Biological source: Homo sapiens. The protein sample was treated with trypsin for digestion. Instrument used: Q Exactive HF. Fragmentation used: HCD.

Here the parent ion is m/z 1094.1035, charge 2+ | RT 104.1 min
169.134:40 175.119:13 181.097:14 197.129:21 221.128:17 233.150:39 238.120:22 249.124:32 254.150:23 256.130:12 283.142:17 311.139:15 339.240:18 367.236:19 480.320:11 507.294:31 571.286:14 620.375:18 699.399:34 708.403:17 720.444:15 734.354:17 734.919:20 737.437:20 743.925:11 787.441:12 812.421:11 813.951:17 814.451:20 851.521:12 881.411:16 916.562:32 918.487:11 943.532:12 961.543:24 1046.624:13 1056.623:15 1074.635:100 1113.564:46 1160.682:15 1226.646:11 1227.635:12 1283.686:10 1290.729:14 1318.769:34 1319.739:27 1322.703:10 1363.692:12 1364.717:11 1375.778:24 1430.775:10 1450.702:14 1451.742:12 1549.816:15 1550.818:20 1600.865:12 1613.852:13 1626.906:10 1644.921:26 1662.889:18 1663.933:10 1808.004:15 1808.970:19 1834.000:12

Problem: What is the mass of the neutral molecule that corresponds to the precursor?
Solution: 2186.192 Da, calculated as (m/z − 1.00728) × 2.

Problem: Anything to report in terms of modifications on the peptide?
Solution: No reportable modification.

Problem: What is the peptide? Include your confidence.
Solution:
1) GTPVGLIVSHLPFGPTAYFTL (99%)

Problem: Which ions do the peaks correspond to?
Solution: y2 233.150, y7 812.421, y10 1113.564, y11 1226.646, y12 1363.692, y14 1549.816, y15 1662.889, b3 256.130, b10 961.543, b11 1074.635, b13 1318.769, b14 1375.778, b16^2 787.441, b17 1644.921, b3-H2O 238.120, b6-H2O 507.294, b7-H2O 620.375, b10-H2O 943.532, b11-H2O 1056.623, b17-H2O 1626.906, b17-H2O^2 813.951, internal PV-CO 169.134, internal PV 197.129, internal FT-CO 221.128, internal FT 249.124, internal PVG 254.150, internal YF-CO 283.142, internal YF 311.139, internal PVGL 367.236, internal PVGLI 480.320, internal PFGPTA 571.286, b17-H2O^2 iso1 814.451, y14 iso1 1550.818